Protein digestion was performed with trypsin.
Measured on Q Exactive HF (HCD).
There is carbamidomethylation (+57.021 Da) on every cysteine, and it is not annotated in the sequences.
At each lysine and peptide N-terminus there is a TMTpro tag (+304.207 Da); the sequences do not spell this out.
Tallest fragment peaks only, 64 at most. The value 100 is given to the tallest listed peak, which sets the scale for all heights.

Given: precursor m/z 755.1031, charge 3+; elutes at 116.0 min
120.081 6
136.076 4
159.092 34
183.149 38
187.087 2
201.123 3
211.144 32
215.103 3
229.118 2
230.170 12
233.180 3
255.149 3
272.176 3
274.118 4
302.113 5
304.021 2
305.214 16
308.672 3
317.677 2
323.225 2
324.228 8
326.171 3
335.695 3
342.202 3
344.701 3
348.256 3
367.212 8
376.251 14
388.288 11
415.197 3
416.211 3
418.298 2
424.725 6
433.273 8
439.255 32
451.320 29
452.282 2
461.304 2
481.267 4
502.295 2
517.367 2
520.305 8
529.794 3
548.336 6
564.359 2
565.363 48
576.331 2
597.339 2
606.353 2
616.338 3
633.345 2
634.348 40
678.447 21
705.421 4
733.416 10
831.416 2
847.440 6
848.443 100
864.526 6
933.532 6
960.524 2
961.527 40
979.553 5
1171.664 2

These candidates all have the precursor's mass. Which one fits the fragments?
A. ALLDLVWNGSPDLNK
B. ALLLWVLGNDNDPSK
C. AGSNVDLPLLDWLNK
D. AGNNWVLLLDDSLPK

C (AGSNVDLPLLDWLNK).

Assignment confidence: 99%
Peaks accounted for:
immonium W	159.092
int. LP-CO	183.149
int. DL-CO	201.123
int. LP	211.144
int. VD	215.103
int. DL	229.118
int. DW-CO	274.118
int. DW	302.113
tag ion	305.214
int. LPL	324.228
int. DLP	326.171
int. LLD	342.202
a1	348.256
b1	376.251
int. LDW	415.197
b2	433.273
int. DLPL	439.255
y1	451.320
b3-H2O	502.295
b3	520.305
y2-NH3	548.336
y2	565.363
a4	606.353
b4-H2O	616.338
b4	634.348
y3	678.447
a5	705.421
b5	733.416
b6-NH3	831.416
b6	848.443
y4	864.526
a7	933.532
b7	961.527
y5	979.553
b9	1171.664